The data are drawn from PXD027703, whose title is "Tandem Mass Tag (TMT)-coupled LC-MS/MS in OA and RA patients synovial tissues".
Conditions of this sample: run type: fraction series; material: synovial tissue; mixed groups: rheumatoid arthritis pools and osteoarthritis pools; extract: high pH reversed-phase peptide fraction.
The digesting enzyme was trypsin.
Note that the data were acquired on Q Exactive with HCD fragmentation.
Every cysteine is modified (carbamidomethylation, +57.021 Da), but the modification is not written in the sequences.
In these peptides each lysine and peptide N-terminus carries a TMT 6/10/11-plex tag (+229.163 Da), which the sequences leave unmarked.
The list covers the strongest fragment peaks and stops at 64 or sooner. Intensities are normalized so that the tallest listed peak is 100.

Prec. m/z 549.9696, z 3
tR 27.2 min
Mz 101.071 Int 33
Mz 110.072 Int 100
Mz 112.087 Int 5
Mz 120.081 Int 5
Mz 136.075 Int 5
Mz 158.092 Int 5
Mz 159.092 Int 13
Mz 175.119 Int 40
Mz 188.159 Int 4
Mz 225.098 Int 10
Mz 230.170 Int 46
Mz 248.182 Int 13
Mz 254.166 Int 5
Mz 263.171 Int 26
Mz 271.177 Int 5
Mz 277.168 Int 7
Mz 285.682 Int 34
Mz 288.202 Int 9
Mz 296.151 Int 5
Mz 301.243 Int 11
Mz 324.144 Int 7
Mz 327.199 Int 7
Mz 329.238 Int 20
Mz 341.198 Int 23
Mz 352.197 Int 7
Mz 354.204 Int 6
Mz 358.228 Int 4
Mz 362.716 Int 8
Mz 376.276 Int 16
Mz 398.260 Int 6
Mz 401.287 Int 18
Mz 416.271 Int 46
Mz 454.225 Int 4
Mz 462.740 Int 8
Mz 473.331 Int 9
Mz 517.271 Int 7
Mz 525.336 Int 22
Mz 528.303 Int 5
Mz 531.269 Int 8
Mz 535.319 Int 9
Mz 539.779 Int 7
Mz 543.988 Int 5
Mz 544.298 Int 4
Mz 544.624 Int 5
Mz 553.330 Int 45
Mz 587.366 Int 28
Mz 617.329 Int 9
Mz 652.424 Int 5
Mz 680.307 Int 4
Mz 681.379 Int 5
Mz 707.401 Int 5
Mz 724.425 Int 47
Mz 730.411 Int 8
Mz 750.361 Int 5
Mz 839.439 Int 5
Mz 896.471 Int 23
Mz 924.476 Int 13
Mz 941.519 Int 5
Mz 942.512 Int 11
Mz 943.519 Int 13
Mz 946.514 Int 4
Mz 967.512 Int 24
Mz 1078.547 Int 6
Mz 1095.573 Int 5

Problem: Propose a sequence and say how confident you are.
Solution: VSHQAGDHWLIR (secure)

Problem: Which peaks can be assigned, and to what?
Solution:
101.071 imm. Q
110.072 imm. H
112.087 imm. R-NH3
158.092 y1-NH3
159.092 imm. W
175.119 y1
225.098 int(SH)
230.170 intact tag
271.177 y2-NH3
277.168 b3 2+
288.202 y2
296.151 int(HW-CO)
301.243 a1
324.144 int(HW)
329.238 b1
341.198 b4 2+
354.204 y5-NH3 2+
362.716 y5 2+
398.260 b2-H2O
401.287 y3
416.271 b2
454.225 b7-NH3 2+
462.740 b7 2+
525.336 a3
531.269 b8 2+
535.319 b3-H2O
539.779 y9-NH3 2+
544.298 p-NH3 3+
553.330 b3
587.366 y4
707.401 y5-NH3
724.425 y5
896.471 y7
924.476 b7
967.512 y8
1078.547 y9-NH3
1095.573 y9

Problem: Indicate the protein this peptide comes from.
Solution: Major vault protein (MVP, Q14764), residues 349 to 360.

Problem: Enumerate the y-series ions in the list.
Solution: y1, y2, y3, y4, y5, y7, y8 and y9.

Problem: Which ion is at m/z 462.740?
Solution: The identity of the m/z 462.740 peak is b7 2+: the first 7 residues (VSHQAGD), charge 2+.

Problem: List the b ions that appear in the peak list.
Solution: b1, b2, b3, b4, b7 and b8.